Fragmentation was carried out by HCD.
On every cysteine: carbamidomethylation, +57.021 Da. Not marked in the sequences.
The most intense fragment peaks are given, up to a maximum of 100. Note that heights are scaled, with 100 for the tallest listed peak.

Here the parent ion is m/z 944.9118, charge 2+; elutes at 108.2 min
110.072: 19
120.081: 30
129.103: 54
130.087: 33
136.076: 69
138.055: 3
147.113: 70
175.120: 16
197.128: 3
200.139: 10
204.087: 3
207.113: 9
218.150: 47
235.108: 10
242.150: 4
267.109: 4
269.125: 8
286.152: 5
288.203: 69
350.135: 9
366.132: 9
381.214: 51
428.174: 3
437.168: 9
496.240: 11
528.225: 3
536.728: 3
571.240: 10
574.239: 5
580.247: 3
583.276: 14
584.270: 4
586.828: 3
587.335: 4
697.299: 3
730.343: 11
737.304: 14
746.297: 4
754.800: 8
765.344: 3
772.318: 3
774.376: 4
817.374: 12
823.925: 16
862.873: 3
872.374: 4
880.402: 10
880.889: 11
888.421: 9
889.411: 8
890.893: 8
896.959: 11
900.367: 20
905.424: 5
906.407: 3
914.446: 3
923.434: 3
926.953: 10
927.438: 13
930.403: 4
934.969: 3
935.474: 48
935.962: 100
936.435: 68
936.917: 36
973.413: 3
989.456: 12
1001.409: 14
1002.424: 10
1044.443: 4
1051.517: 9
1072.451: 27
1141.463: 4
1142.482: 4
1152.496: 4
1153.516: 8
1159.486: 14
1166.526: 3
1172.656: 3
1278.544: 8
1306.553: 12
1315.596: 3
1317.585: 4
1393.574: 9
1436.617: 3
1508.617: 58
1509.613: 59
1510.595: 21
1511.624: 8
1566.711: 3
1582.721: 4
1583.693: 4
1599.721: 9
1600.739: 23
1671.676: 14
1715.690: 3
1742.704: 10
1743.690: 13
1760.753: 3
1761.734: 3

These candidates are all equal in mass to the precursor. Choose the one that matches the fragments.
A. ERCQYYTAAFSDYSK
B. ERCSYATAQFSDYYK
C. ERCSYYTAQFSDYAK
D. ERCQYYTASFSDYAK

Final answer: D, ERCQYYTASFSDYAK.

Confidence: confident, 99%
Ion assignments: 147.113 y1 | 136.076 immonium Y | 1509.613 b12 13C | 1508.617 b12 | 129.103 y1-H2O | 381.214 y3 | 218.150 y2 | 130.087 y1-NH3 | 120.081 immonium F | 1072.451 b8 | 900.367 b6 | 1671.676 b13 | 583.276 y5 | 1159.486 b9 | 737.304 b5 | 1001.409 b7 | 817.374 y7 | 1306.553 b10 | 989.456 y9 | 496.240 y4 | 730.343 y6 | 571.240 b9-H2O(2+) | 880.402 y14(2+) | 200.139 y2-H2O | 1742.704 b14 | 235.108 internal SF | 888.421 y8 | 437.168 internal SFSD | 207.113 internal SF-CO | 1393.574 b11 | 350.135 internal FSD | 366.132 internal SDY | 269.125 b2-NH3 | 574.239 b4 | 286.152 b2 | 872.374 a6 | 746.297 b12-NH3(2+) | 1141.463 b9-H2O | 580.247 b9(2+) | 536.728 b8(2+) | 697.299 b11(2+) | 1315.596 y11 | 428.174 b3-H2O